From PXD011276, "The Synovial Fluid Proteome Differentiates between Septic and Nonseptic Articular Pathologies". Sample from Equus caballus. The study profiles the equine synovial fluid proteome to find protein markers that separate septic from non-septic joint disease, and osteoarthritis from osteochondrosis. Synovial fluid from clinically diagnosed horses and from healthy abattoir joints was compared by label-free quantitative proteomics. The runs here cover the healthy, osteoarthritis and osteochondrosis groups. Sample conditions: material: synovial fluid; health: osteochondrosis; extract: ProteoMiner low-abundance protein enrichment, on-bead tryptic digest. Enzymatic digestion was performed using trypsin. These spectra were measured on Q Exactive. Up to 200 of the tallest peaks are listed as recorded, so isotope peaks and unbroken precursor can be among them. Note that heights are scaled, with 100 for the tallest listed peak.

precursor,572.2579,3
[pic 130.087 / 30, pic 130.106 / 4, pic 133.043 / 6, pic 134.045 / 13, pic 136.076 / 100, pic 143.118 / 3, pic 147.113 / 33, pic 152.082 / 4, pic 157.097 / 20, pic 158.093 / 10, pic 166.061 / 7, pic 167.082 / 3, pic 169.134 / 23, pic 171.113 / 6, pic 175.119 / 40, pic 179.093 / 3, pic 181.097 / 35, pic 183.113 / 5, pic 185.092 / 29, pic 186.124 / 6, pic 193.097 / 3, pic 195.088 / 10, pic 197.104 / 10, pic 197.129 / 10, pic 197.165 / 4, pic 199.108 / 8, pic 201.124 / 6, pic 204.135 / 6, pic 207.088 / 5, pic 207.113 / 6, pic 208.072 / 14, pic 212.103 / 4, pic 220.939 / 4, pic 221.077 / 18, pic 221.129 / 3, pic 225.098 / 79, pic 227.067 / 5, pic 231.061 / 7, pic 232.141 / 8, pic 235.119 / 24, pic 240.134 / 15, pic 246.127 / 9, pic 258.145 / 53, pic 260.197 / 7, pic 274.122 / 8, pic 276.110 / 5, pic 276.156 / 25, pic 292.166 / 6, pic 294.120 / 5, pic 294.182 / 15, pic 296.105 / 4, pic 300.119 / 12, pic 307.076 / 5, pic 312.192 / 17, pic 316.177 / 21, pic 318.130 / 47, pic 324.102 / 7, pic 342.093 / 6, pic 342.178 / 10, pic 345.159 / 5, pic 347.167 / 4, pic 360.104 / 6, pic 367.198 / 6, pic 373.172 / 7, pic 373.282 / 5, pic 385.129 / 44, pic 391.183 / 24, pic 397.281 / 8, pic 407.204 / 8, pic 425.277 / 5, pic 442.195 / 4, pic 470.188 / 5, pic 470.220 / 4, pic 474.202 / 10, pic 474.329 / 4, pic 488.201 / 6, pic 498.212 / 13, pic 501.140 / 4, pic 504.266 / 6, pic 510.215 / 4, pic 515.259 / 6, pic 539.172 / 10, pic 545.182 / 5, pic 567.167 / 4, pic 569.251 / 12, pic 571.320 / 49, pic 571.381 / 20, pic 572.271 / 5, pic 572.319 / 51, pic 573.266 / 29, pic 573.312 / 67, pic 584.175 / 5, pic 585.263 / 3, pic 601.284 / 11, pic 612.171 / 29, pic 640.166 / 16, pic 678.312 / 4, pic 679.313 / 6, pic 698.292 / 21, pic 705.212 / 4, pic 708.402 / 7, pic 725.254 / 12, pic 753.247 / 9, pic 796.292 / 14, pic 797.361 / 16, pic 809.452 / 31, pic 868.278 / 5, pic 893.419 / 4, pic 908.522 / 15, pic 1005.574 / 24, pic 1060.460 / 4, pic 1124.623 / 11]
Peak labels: y1 +D 134.045, y2 +S 221.077, y3 +P 318.130, b2 +SH 225.098, b3 +C[Carbamidomethyl] 385.129, b4 +I 498.212, b5 +A 569.251, b6 +E 698.292, b7 +V 797.361, b10²⁺ +KED 585.263, y3-H2O 300.119, b2-H2O 207.088, a2 197.104, a4 470.220, internal-EDD-H2O 342.093, internal-C[Carbamidomethyl]IA 345.159, internal-EDD 360.104, internal-KED 373.172, internal-C[Carbamidomethyl]IAE 474.202, internal-KEDD 488.201, immonium C(cam) 133.043
Peptide call: SHC[Carbamidomethyl]IAEVKEDDLPSD [almost certain, 99%]
PTMs: carbamidomethylation on C3
Chemical formula: C70H111N19O29S
Monoisotopic mass: 1713.7516 Da
Error: +0.2 ppm
Intensity explained: 22%
Bonds covered: 10 of 14
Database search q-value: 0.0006
Taxon: Equus caballus
Neutral mass: 1713.752 Da
Peptide ends: one end was not made by the enzyme